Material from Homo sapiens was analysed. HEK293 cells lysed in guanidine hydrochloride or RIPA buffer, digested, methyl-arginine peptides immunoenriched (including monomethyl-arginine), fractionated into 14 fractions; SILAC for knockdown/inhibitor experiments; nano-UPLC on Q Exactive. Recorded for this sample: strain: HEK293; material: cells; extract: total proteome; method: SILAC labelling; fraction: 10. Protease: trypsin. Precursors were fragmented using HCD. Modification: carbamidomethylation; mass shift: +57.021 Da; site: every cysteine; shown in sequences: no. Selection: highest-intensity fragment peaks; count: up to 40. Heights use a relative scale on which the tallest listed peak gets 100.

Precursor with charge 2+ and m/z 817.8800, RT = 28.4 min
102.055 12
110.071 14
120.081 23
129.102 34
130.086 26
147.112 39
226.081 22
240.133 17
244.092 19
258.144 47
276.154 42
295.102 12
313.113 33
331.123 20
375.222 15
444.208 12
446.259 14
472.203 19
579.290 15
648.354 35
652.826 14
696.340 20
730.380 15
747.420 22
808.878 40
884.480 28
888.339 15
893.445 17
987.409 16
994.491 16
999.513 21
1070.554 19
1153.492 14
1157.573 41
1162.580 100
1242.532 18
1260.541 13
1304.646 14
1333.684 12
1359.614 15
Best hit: ENSFSADHVTTAVEK
Assignment confidence: 99%
Molecular formula: C69H107N19O27
Calculated mass: 1633.7584 Da
Explained intensity: 73%
Source protein: Microtubule-associated protein 9 (MAP9, Q49MG5)
Observed mass: 1633.745 Da
Ions assigned:
258.144 → y2-H2O
276.154 → y2
1157.573 → y11
808.878 → prec-H2O++
147.112 → y1
648.354 → y6
129.102 → y1-H2O
313.113 → b3-H2O
884.480 → y8
130.086 → y1-NH3
120.081 → imm F
747.420 → y7
226.081 → b2-H2O
999.513 → y9
331.123 → b3
696.340 → y13++
244.092 → b2
1242.532 → b12-H2O
987.409 → b9
888.339 → b8
579.290 → y11++
375.222 → y3
1359.614 → b13
110.071 → imm H
446.259 → y4
1304.646 → y12
652.826 → y12++
1260.541 → b12
102.055 → a1